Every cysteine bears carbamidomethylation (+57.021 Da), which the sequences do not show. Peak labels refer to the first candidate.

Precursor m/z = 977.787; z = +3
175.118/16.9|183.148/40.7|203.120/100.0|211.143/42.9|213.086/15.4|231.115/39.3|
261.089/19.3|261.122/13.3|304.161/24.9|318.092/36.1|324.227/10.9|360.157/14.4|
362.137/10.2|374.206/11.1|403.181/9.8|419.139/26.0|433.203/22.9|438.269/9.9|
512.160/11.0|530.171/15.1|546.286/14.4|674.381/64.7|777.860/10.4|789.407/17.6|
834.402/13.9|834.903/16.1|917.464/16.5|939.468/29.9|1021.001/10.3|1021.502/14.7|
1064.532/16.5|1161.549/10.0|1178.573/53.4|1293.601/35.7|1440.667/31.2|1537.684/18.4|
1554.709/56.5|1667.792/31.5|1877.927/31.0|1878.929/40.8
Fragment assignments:
175.118	y1
183.148	int. PI-CO
203.120	a2
211.143	int. PI
231.115	b2
261.089	int. ME
261.122	int. YP
304.161	y2
318.092	int. SDD
324.227	int. PII
360.157	b3
362.137	int. MET
374.206	int. IYP
419.139	int. TSDD
433.203	y3
438.269	int. PIIN
546.286	y4
674.381	y5
777.860	y12 2+
789.407	y6
834.402	y13 2+
834.903	y13 2+ M+1
917.464	y7
939.468	y15 2+
1021.001	y16 2+
1021.502	y16 2+ M+1
1064.532	y8
1161.549	y9-NH3
1178.573	y9
1293.601	y10
1440.667	y11
1537.684	y12-NH3
1554.709	y12
1667.792	y13
1877.927	y15
1878.929	y15 M+1
Putative peptide: VMETSDDIYPIINFDNFQDKIEER, probability 99%
Modified residues: none; Chemical formula: C129H195N31O45S; Monoisotopic mass: 2930.3644 Da; Share of listed intensity explained: 95%; Measured neutral mass: 2930.339 Da; Order taken from the database: V1-M2, T4-I8, P10-I11

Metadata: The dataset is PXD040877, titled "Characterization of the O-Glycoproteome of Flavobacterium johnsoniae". The origin of the sample is Flavobacterium johnsoniae UW101. Experimental condition: strain: UW101; material: soluble fraction; extract: SDS-PAGE gel bands, trypsin digest. Proteolysis was carried out with trypsin. Acquired on Orbitrap Fusion Lumos.